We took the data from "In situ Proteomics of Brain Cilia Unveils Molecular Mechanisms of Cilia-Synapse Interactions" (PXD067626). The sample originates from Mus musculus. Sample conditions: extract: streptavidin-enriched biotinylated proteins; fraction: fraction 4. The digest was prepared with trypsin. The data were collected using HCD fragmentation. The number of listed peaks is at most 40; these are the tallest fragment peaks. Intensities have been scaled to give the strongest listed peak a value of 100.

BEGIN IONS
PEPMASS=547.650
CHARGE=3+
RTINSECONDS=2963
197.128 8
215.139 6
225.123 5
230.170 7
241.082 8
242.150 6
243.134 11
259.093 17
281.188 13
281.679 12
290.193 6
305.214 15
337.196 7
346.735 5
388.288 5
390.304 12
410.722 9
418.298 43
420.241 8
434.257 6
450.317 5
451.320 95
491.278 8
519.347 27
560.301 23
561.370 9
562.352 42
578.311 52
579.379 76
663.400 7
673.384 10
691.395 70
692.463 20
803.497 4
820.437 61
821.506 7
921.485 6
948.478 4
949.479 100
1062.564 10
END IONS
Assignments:
LE-CO internal: 215.14
LE-H2O internal: 225.12
EE-H2O internal: 241.08
LQ internal: 242.15
LE internal: 243.13
EE internal: 259.09
y2-NH3++: 281.68
y2++: 290.19
tag ion: 305.21
y3++: 346.74
b1+: 420.24
y1+: 451.32
b2+: 491.28
b3-H2O+: 560.30
y2-H2O+: 561.37
y2-NH3+: 562.35
b3+: 578.31
y2+: 579.38
a4+: 663.40
b4-H2O+: 673.38
b4+: 691.40
y3+: 692.46
y4-H2O+: 803.50
b5+: 820.44
y4+: 821.51
a6+: 921.49
b6+: 949.48
b7+: 1062.56
Potential peptides:
  [+304.2071]-DASLEELQK[+304.2071] 99%
Mods: a TMTpro tag on the N-terminus and a TMTpro tag on K9
Formula: C59[13C]14H123N13[15N]4O24
Calculated monoisotopic mass: 1639.9278 Da
Share of listed intensity explained: 83%
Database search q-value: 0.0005